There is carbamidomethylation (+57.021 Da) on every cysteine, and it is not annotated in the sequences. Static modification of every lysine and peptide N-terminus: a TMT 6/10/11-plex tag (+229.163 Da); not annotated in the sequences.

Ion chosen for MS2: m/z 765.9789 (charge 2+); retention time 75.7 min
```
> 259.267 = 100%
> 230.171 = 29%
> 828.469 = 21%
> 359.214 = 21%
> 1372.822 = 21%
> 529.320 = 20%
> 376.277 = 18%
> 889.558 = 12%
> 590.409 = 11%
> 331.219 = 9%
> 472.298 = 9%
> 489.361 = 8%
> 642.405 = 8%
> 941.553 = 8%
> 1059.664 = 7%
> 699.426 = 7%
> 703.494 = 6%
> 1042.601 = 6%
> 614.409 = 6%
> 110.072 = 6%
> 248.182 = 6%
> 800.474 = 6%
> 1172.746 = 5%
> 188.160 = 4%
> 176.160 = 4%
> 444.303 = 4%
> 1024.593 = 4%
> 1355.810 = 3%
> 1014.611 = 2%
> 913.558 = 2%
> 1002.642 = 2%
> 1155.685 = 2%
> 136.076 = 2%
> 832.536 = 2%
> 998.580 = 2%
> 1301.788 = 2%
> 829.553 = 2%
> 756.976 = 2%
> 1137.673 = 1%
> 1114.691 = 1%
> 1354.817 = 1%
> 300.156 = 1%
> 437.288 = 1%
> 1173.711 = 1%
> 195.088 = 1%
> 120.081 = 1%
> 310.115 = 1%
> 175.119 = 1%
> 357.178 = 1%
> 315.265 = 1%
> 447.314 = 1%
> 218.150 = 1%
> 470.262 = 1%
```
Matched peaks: whole tag (230.171); IGE internal (300.156); a1 (331.219); GIGE internal (357.178); b1 (359.214); y1 (376.277); a2 (444.303); b2 (472.298); y2 (489.361); b3 (529.320); y3 (590.409); a4 (614.409); b4 (642.405); b5 (699.426); y4 (703.494); precursor-H2O^2 (756.976); a6 (800.474); b6 (828.469); y5 (832.536); y6 (889.558); a7 (913.558); b7 (941.553); y7 (1002.642); a8 (1014.611); b8-H2O (1024.593); b8 (1042.601); y8 (1059.664); b9-H2O (1137.673); b9 (1155.685); y9 (1172.746)
Best match: ELGIGEITLK (confidence 99%)
PTMs: only the fixed ones
Precursor mass error: -0.1 ppm
From protein: Uncharacterized protein YdcI (ydcI, O31489)
Location: 605-614
Observed mass: 1529.943 Da
Order not shown by the fragments: none

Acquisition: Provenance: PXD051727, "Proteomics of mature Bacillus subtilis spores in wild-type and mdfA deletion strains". The sample originates from Bacillus subtilis PY79. Recorded for this sample: strain: PY79; material: mature spores; extract: high pH reversed-phase peptide fraction; fraction: 4. Protease used: trypsin. The measurements were made on Orbitrap Fusion.